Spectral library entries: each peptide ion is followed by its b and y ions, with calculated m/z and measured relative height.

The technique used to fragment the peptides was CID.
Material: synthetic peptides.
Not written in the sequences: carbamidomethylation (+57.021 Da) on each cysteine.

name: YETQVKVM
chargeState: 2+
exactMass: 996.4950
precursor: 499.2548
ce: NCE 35
ions:
- [705.396, 100, "y6"]
- [476.290, 55, "y4"]
- [293.113, 48, "b2"]
- [424.729, 39, "b7²⁺"]
- [848.451, 39, "b7"]
- [377.222, 29, "y3"]
- [621.288, 29, "b5"]
- [249.127, 23, "y2"]
- [394.161, 23, "b3"]
- [604.349, 23, "y5"]
- [749.383, 19, "b6"]
- [150.058, 13, "y1"]
- [353.202, 13, "y6²⁺"]
- [417.723, 10, "y7²⁺"]
- [375.195, 6, "b6²⁺"]
- [522.219, 6, "b4"]
- [834.439, 3, "y7"]

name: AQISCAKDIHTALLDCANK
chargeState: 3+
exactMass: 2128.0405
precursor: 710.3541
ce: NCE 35
ions:
- [874.409, 100, "b8"]
- [628.327, 76, "y11²⁺"]
- [908.938, 63, "y16²⁺"]
- [965.480, 57, "y17²⁺"]
- [562.779, 37, "b10²⁺"]
- [1005.503, 36, "y9"]
- [613.303, 27, "b11²⁺"]
- [904.456, 25, "y8"]
- [833.419, 23, "y7"]
- [819.419, 22, "b15²⁺"]
- [492.223, 20, "y4"]
- [607.250, 20, "y5"]
- [720.334, 17, "y6"]
- [987.493, 15, "b9"]
- [648.822, 14, "b12²⁺"]
- [865.422, 13, "y15²⁺"]
- [571.785, 9, "y10²⁺"]
- [934.953, 9, "b17²⁺"]
- [991.975, 8, "b18²⁺"]
- [631.287, 6, "b6"]
- [749.888, 6, "y13²⁺"]
- [761.906, 6, "b14²⁺"]
- [785.406, 6, "y14²⁺"]
- [313.187, 5, "b3"]
- [560.250, 5, "b5"]
- [685.840, 4, "y12²⁺"]
- [759.382, 4, "b7"]
- [1124.552, 4, "b10"]
- [261.156, 3, "y2"]
- [332.193, 3, "y3"]
- [494.250, 3, "b9²⁺"]
- [1142.562, 3, "y10"]
- [200.103, 2, "b2"]
- [400.219, 2, "b4"]
- [452.731, 1, "y8²⁺"]
- [1255.646, 1, "y11"]

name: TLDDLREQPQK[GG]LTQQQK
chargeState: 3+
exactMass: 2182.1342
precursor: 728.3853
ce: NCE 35
ions:
- [985.008, 100, "y15²⁺"]
- [971.479, 44, "b8"]
- [606.838, 36, "y9²⁺"]
- [632.336, 22, "y5"]
- [745.420, 18, "y6"]
- [719.868, 16, "b11²⁺"]
- [927.495, 15, "y14²⁺"]
- [987.558, 11, "y7"]
- [598.799, 10, "b10²⁺"]
- [813.440, 9, "y12²⁺"]
- [869.982, 9, "y13²⁺"]
- [714.378, 7, "b6"]
- [843.421, 7, "b7"]
- [531.289, 6, "y4"]
- [1196.591, 6, "b10"]
- [670.868, 5, "y10²⁺"]
- [776.410, 5, "b12²⁺"]
- [890.963, 5, "b14²⁺"]
- [1019.022, 5, "b16²⁺"]
- [494.283, 4, "y7²⁺"]
- [445.193, 3, "b4"]
- [486.243, 3, "b8²⁺"]
- [558.277, 3, "b5"]
- [954.992, 3, "b15²⁺"]
- [1212.670, 3, "y9"]
- [215.139, 2, "b2"]
- [330.166, 2, "b3"]
- [403.230, 2, "y3"]
- [826.934, 2, "b13²⁺"]
- [534.770, 1, "b9²⁺"]
- [1068.532, 1, "b9"]

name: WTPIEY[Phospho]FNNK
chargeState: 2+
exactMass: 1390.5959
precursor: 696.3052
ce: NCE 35
ions:
- [552.742, 100, "y8²⁺"]
- [1104.476, 34, "y8"]
- [288.134, 6, "b2"]
- [894.339, 6, "y6"]
- [765.297, 4, "y5"]
- [522.267, 2, "y4"]
- [603.266, 2, "y9²⁺"]
- [1007.423, 1, "y7"]

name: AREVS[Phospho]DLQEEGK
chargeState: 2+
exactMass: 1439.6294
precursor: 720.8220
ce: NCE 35
ions:
- [703.362, 100, "y6"]
- [818.389, 23, "y7"]
- [1237.510, 22, "b10"]
- [456.257, 18, "b4"]
- [738.282, 18, "b6"]
- [1108.467, 17, "b9"]
- [979.424, 16, "b8"]
- [333.177, 15, "y3"]
- [462.219, 15, "y4"]
- [590.278, 13, "y5"]
- [985.387, 13, "y8"]
- [685.303, 10, "y11²⁺"]
- [623.255, 9, "b5"]
- [851.366, 9, "b7"]
- [357.188, 8, "b3"]
- [1294.531, 6, "b11"]
- [204.134, 4, "y2"]
- [228.146, 4, "b2"]
- [426.187, 4, "b7²⁺"]
- [554.737, 3, "b9²⁺"]
- [607.253, 3, "y10²⁺"]
- [619.258, 3, "b10²⁺"]
- [647.769, 3, "b11²⁺"]
- [1084.456, 3, "y9"]
- [490.216, 1, "b8²⁺"]
- [542.732, 1, "y9²⁺"]

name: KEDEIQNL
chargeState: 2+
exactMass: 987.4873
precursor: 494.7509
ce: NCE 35
ions:
- [743.357, 100, "b6"]
- [615.298, 59, "b5"]
- [246.145, 40, "y2"]
- [857.400, 38, "b7"]
- [429.204, 33, "b7²⁺"]
- [374.203, 31, "y3"]
- [616.330, 19, "y5"]
- [372.182, 11, "b6²⁺"]
- [502.214, 11, "b4"]
- [487.287, 10, "y4"]
- [373.172, 6, "b3"]
- [731.357, 3, "y6"]
- [258.145, 2, "b2"]
- [860.400, 2, "y7"]

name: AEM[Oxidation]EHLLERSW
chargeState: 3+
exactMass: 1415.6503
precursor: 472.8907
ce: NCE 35
ions:
- [608.793, 100, "y9²⁺"]
- [577.273, 16, "y4"]
- [673.314, 9, "y10²⁺"]
- [201.087, 8, "b2"]
- [690.357, 8, "y5"]
- [535.275, 5, "y8²⁺"]
- [614.224, 4, "b5"]
- [364.158, 3, "b6²⁺"]
- [402.224, 3, "y6²⁺"]
- [420.700, 3, "b7²⁺"]
- [606.788, 3, "b10²⁺"]
- [345.682, 2, "y5²⁺"]
- [448.230, 2, "y3"]
- [803.441, 2, "y6"]
- [205.097, 1, "y1"]
- [307.616, 1, "b5²⁺"]
- [727.308, 1, "b6"]

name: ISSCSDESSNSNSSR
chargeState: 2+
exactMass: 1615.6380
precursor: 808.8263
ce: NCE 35
ions:
- [708.768, 100, "y13²⁺"]
- [838.365, 94, "y8"]
- [751.333, 45, "y7"]
- [752.284, 44, "y14²⁺"]
- [1169.467, 43, "y11"]
- [967.408, 41, "y9"]
- [1082.434, 38, "y10"]
- [550.258, 32, "y5"]
- [664.301, 31, "y6"]
- [665.252, 24, "y12²⁺"]
- [779.288, 24, "b7"]
- [349.183, 19, "y3"]
- [463.226, 18, "y4"]
- [650.245, 13, "b6"]
- [1268.470, 10, "b12"]
- [1329.497, 10, "y12"]
- [866.320, 9, "b8"]
- [1067.395, 9, "b10"]
- [262.151, 8, "y2"]
- [953.352, 5, "b9"]
- [1154.427, 5, "b11"]
- [1416.529, 4, "y13"]
- [448.186, 3, "b4"]
- [1355.502, 3, "b13"]
- [535.218, 2, "b5"]
- [585.237, 2, "y11²⁺"]
- [1442.534, 2, "b14"]
- [1503.561, 2, "y14"]

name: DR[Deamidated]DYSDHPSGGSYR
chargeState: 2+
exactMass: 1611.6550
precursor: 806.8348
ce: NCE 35
ions:
- [670.779, 100, "y12²⁺"]
- [723.342, 75, "y7"]
- [860.401, 36, "y8"]
- [613.265, 33, "y11²⁺"]
- [749.321, 27, "y13²⁺"]
- [890.328, 19, "b7"]
- [1340.550, 14, "y12"]
- [1062.460, 13, "y10"]
- [1225.523, 11, "y11"]
- [539.257, 6, "y5"]
- [753.269, 6, "b6"]
- [975.428, 6, "y9"]
- [388.146, 4, "b3"]
- [626.289, 4, "y6"]
- [482.236, 3, "y4"]
- [430.704, 2, "y8²⁺"]
- [531.734, 2, "y10²⁺"]
- [551.210, 2, "b4"]
- [1074.412, 2, "b9"]
- [338.182, 1, "y2"]
- [1438.551, 1, "b13"]